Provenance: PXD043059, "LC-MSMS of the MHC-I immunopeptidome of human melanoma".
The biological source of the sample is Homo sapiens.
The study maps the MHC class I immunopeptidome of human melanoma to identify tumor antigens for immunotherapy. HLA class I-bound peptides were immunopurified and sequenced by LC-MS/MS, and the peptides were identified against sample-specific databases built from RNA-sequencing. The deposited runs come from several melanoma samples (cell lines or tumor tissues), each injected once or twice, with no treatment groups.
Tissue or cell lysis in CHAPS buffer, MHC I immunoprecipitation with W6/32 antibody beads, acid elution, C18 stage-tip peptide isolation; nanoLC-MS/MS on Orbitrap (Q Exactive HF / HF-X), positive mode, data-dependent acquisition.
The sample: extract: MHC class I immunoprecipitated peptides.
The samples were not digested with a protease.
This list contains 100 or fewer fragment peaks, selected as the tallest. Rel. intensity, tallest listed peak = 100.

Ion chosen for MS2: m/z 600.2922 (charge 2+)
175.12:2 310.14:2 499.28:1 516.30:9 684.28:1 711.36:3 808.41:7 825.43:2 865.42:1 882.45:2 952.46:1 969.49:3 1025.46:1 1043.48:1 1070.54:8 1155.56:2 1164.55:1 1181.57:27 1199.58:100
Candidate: ETSGPPDGQRR
Probability correct: 0.99
Cleavages seen: 6 of 10
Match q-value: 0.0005
Species: Homo sapiens
Labelled peaks: 175.12 [y1]; 310.14 [int. PPD]; 499.28 [y4-NH3]; 516.30 [y4]; 684.28 [b7]; 711.36 [y6-NH3]; 808.41 [y7-NH3]; 825.43 [y7]; 865.42 [y8-NH3]; 882.45 [y8]; 952.46 [y9-NH3]; 969.49 [y9]; 1025.46 [b10]; 1070.54 [y10]; 1199.58 [p]